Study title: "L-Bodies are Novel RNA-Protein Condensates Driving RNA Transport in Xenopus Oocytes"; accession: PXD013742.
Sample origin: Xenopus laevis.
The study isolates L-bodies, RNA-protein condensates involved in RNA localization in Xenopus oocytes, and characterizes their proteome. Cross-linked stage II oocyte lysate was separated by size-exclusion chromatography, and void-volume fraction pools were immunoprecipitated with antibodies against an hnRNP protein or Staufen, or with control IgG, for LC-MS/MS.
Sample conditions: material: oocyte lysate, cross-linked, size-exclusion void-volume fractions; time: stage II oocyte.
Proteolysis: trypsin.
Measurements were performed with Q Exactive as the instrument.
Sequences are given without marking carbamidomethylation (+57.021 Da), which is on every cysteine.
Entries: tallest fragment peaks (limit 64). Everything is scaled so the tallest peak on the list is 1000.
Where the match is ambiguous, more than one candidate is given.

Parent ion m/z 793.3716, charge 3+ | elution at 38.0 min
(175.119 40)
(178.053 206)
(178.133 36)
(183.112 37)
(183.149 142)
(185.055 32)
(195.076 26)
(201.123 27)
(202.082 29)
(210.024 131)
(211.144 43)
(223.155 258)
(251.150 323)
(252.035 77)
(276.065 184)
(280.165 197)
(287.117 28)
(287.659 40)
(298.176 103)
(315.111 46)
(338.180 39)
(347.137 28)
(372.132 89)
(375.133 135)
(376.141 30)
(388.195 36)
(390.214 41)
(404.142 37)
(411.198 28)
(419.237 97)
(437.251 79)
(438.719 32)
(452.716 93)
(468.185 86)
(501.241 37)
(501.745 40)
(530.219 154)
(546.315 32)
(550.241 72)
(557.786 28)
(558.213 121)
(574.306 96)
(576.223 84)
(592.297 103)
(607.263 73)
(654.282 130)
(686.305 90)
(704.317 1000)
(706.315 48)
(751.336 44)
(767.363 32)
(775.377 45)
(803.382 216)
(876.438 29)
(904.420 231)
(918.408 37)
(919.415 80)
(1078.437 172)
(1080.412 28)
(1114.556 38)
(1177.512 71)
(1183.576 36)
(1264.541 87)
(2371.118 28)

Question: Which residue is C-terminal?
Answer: Lysine, written K.

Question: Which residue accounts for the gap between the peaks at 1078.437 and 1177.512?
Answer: The difference is 99.075, which corresponds to valine (V), residue mass 99.068.

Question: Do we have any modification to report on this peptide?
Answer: Modifications to report: none.

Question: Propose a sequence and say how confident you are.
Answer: HLSVHSNEPLSVCDVPGCGWK
Probability correct: 0.99

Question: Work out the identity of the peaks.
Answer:
390.214,y3
550.241,y4
607.263,y5
704.317,y6
803.382,y7
918.408,y8
1078.437,y9
1177.512,y10
1264.541,y11
251.150,b2
338.180,b3
437.251,b4
574.306,b5
287.659,b5++
775.377,b7
388.195,b7++
904.420,b8
452.716,b8++
501.241,b9++
1114.556,b10
557.786,b10++
419.237,b4-H2O
1183.576,b11-H2O
592.297,b11-H2O++
223.155,a2
546.315,a5
183.112,internal LS-H2O
183.149,internal PL-CO
201.123,internal LS
202.082,internal SN
211.144,internal PL
276.065,internal CD
280.165,internal PLS-H2O
298.176,internal PLS
315.111,internal PGC
347.137,internal SVC
372.132,internal PGCG
375.133,internal VCD
411.198,internal SVHS
468.185,internal HSNE
558.213,internal PGCGW
501.745,b9++ M+1